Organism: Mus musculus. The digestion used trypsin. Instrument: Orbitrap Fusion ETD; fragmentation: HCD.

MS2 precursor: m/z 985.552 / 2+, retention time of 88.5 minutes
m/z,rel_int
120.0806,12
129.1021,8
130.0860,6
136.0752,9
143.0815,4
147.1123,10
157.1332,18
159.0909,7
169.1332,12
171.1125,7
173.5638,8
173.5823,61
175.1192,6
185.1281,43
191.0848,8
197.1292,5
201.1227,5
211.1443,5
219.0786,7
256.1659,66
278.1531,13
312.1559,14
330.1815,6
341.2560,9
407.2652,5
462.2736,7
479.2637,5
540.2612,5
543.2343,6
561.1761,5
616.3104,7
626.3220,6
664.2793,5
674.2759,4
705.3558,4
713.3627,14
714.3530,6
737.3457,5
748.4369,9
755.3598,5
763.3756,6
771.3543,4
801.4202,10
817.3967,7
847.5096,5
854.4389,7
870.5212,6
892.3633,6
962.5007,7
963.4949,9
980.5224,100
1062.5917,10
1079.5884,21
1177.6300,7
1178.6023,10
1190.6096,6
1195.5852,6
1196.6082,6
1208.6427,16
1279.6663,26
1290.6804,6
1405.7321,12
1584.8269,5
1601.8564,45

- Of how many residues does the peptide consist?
  18 residues in total.

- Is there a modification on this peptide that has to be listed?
  No modification to report.

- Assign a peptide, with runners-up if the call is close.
  AIAIPVDLDSQVNNLFLK
Match confidence: high, 99%
Competing matches: n/a

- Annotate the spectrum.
  y1 +K 147.1123
y3 +FL 407.2652
y6 +NNL 748.4369
y7 +V 847.5096
y9 +SQ 1062.5917
y10 +D 1177.6300
y12 +DL 1405.7321
y14 +PV 1601.8564
y14 2+ 801.4202
b2 +AI 185.1281
b3 +A 256.1659
y1-H2O 129.1021
y1-NH3 130.0860
y14-NH3 1584.8269
a2 157.1332
internal PVD 312.1559
F immonium 120.0806
Apparently also in the isolation window: SMMNGGLAEVPGLSFNFAK (2+), giving b2 219.0786, y4 479.2637, y6 713.3627, y9 980.5224, y10 1079.5884, y12 1279.6663